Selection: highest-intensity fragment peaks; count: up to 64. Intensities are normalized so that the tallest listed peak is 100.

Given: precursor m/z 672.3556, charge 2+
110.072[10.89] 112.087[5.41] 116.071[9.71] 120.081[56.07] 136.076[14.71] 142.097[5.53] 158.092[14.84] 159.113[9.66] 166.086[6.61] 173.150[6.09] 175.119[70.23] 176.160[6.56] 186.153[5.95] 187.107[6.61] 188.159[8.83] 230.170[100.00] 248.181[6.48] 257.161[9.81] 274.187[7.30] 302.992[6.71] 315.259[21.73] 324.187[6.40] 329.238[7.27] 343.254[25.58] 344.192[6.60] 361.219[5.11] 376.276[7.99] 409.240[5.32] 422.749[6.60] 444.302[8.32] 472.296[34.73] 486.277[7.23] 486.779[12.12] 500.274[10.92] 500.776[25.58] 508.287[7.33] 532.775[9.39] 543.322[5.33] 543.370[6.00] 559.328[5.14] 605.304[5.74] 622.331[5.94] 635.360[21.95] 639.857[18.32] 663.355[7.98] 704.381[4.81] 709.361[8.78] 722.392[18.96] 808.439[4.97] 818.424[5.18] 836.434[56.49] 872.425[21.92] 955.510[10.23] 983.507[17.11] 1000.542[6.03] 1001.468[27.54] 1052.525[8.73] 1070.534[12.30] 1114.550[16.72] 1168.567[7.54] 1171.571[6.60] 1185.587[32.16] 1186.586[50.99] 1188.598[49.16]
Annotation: 175.119 y_1 +R, 274.187 y_2 +V, 361.219 y_3 +S, 508.287 y_4 +F, 622.331 y_5 +N, 709.361 y_6 +S, 872.425 y_7 +Y, 1001.468 y_8 +E, 343.254 b_1 +(+229.16)-L, 472.296 b_2 +E, 635.360 b_3 +Y, 722.392 b_4 +S, 836.434 b_5 +N, 983.507 b_6 +F, 1070.534 b_7 +S, 158.092 y_1-NH3, 257.161 y_2-NH3, 344.192 y_3-NH3, 605.304 y_5-NH3, 704.381 b_4-H2O, 818.424 b_5-H2O, 1052.525 b_7-H2O, 315.259 a_1, 444.302 a_2, 808.439 a_5, 955.510 a_6, 663.355 precursor-H2O^2+, 159.113 int(SV-CO), 187.107 int(SV), 112.087 immonium R-NH3, 120.081 immonium F, 136.076 immonium Y, 230.170 cleaved tag
First choice: (+229.16)-LEYSNFSVR (confidence 99%)
Modifications: a TMT 6/10/11-plex tag on the N-terminus
Monoisotopic mass: 1342.7084 Da
Mass error: -8.7 ppm
Source protein: Acylphosphatase-2 (ACYP2, P00818)
Location: 90-98
Protein's organism: Equus caballus
Observed mass: 1342.697 Da
Order not shown by the fragments: none

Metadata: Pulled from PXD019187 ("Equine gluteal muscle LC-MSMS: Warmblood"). Source organism: Equus caballus. Sample conditions: strain: Warmblood; material: gluteus medius muscle; mixed groups: myofibrillar myopathy and control horses in one TMT10 set; extract: RIPA buffer protein extract, tryptic peptides. Protease: trypsin. Instrument for these spectra: Q Exactive HF.